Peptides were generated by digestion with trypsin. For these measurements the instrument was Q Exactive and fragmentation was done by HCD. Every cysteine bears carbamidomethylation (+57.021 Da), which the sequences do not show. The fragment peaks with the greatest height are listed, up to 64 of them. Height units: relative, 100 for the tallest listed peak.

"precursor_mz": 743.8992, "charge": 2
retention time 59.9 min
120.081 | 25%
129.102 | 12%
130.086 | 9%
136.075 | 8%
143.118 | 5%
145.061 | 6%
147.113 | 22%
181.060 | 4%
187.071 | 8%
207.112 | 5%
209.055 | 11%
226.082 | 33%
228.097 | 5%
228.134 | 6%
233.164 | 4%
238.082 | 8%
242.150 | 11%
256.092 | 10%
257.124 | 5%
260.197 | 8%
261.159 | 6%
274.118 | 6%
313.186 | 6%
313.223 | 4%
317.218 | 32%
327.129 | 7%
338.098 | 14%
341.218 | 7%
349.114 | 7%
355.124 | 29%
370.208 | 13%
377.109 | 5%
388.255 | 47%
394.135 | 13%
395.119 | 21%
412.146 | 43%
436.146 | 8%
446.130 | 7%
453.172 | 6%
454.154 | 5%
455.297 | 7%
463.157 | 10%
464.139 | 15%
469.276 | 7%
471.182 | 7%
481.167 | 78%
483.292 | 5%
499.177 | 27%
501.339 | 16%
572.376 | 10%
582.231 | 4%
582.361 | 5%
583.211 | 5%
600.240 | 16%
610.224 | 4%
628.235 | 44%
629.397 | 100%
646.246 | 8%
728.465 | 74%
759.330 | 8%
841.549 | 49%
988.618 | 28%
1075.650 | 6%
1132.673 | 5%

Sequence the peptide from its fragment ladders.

The neutral mass is 1485.784 Da for the 2+ precursor at m/z 743.8992.

y series read C-terminus first; origin at water plus a proton (19.018):
y1 147.113: +128.095 = K
y2 260.197: +113.084 = L/I
y3 317.218: +57.021 = G
y4 388.255: +71.037 = A
y5 501.339: +113.084 = L/I
y6 572.376: +71.037 = A
y7 629.397: +57.021 = G
y8 728.465: +99.068 = V
y9 841.549: +113.084 = L/I
y10 988.618: +147.069 = F
y11 1075.650: +87.032 = S
y12 1132.673: +57.023 = G
Gap between the last y ion and the whole peptide (MH+): 354.12 = a stretch that the mass alone does not identify

b series | from N-terminus | start H+ (1.007):
b? 226.082: +225.075 = a stretch that the mass alone does not identify
b? 355.124: +129.042 = E
b? 412.146: +57.022 = G
b? 499.177: +87.031 = S
b? 646.246: +147.069 = F
b? 759.330: +113.084 = L/I

Together the steps give [225.075 Da]EGSFLVGALAGLK, with each open stretch written as its mass. L = Leu or Ile.

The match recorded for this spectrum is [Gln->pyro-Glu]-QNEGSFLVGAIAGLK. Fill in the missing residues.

225.075: [Gln->pyro-Glu]-QN, 225.075 by calculation
Peptide mass: 1485.783 Da (calculated).

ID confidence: 99%
Peaks accounted for: 629.397 (y7); 481.167 (b5-H2O); 728.465 (y8); 841.549 (y9); 388.255 (y4); 628.235 (b6-H2O); 412.146 (b4); 226.082 (b2); 317.218 (y3); 355.124 (b3); 988.618 (y10); 499.177 (b5); 120.081 (immonium F); 147.113 (y1); 395.119 (b4-NH3); 501.339 (y5); 338.098 (b3-NH3); 394.135 (b4-H2O); 129.102 (y1-H2O); 209.055 (b2-NH3); 242.150 (internal-GAI); 572.376 (y6); 130.086 (y1-NH3); 187.071 (internal-EG); 260.197 (y2); 646.246 (b6); 759.330 (b7); 327.129 (a3); 471.182 (a5); 341.218 (internal-LVGA); 261.159 (internal-FL); 1075.650 (y11); 228.134 (internal-VGA); 313.186 (internal-GAIA); 145.061 (internal-GS); 1132.673 (y12); 233.164 (internal-FL-CO)